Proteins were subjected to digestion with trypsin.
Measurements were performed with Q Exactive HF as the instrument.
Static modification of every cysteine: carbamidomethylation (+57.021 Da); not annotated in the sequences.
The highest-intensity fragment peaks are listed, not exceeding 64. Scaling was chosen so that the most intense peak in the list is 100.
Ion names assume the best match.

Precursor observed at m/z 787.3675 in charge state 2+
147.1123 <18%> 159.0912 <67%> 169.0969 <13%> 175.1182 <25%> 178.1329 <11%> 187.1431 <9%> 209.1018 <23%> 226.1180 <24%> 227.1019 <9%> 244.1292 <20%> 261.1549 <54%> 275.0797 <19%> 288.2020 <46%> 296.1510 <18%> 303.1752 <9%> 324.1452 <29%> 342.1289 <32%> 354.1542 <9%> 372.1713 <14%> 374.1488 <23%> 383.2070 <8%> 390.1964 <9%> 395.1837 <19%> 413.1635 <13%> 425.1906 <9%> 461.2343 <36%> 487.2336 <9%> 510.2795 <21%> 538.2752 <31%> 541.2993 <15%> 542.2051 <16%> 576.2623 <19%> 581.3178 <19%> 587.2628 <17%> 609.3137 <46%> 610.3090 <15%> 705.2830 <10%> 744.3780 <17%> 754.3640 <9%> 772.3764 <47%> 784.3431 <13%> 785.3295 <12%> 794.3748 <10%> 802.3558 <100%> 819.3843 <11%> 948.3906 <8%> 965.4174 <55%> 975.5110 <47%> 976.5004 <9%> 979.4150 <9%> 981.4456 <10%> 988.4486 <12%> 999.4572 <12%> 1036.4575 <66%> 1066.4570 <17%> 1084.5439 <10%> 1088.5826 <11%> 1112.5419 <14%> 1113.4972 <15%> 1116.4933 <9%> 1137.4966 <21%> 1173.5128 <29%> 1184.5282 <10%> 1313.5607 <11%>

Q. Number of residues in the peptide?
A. It contains 13 residues.

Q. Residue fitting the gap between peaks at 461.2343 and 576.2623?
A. The residue matching the gap of 115.0280 is aspartate (D), residue mass 115.0269.

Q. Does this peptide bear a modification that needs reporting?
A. Nope.

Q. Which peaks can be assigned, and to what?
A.
- y1 +K, 147.1123
- y2 +N, 261.1549
- y3 +E, 390.1964
- y4 +A, 461.2343
- y5 +D, 576.2623
- y7 +PE, 802.3558
- y8 +Y, 965.4174
- y9 +A, 1036.4575
- y10 +H, 1173.5128
- y10^2, 587.2628
- b4, 538.2752
- b5 +A, 609.3137
- b6 +Y, 772.3764
- b9 +PED, 1113.4972
- b10 +A, 1184.5282
- y2-NH3, 244.1292
- y7-H2O, 784.3431
- y7-NH3, 785.3295
- y8-NH3, 948.3906
- b3-H2O, 383.2070
- b6-H2O, 754.3640
- a2, 187.1431
- a4, 510.2795
- a5, 581.3178
- a6, 744.3780
- int. HA, 209.1018
- int. PE, 227.1019
- int. WH-CO, 296.1510
- int. WH, 324.1452
- int. PED, 342.1289
- int. WHA, 395.1837
- int. PEDA, 413.1635
- int. TWH, 425.1906
- int. PEDAE, 542.2051
- W immonium, 159.0912

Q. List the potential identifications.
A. LTWHAYPEDAENK
Match confidence: 0.99